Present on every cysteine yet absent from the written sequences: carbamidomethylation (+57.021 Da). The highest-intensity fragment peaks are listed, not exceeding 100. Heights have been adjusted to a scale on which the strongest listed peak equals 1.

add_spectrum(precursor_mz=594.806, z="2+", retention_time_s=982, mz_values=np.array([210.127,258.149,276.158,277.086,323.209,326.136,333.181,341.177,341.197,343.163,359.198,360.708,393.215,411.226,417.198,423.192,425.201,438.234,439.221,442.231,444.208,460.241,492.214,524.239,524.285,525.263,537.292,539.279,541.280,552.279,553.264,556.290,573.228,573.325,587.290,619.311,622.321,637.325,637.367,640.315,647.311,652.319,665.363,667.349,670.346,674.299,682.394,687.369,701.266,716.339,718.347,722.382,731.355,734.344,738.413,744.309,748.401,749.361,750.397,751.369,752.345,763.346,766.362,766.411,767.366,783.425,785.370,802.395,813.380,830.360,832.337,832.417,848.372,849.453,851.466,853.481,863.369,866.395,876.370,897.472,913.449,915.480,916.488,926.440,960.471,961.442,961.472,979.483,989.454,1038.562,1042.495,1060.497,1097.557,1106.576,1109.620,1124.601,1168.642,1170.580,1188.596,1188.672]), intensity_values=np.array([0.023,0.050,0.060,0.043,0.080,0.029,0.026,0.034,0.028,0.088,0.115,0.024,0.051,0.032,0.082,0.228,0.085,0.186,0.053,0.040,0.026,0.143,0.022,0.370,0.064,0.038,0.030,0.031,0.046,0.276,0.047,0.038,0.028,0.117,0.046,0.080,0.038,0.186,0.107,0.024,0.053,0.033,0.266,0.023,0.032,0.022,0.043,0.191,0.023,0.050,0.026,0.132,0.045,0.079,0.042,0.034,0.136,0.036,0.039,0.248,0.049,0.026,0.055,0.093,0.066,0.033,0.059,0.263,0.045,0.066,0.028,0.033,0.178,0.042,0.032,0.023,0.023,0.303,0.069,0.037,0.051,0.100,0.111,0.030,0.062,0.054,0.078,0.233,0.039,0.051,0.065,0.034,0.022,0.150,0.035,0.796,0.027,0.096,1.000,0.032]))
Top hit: AVFSFLTM(+15.99)EK 90%
Elemental formula: C55H85N11O16S; Intensity explained: 37%; Backbone bonds with an ion: 5 of 9; Observed mass: 1187.597 Da; Order not fixed by the main ion series: A1-F5
Fragment matches: 276.16 = y(2)+; 423.19 = y(3)+; 524.24 = y(4)+; 637.33 = y(5)+; 552.28 = b(5)+; 665.36 = b(6)+; 766.41 = b(7)+; 913.45 = b(8)+; 1042.50 = b(9)+; 258.15 = y(2)-H2O+; 460.24 = y(4)-CH4SO+; 573.33 = y(5)-CH4SO+; 619.31 = y(5)-H2O+; 767.37 = y(6)-NH3+; 748.40 = b(7)-H2O+; 849.45 = b(8)-CH4SO+; 524.29 = a(5)+; 637.37 = a(6)+; 1188.60 = precursor+

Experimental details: The peptides result from digestion with trypsin. MS instrument: timsTOF Pro.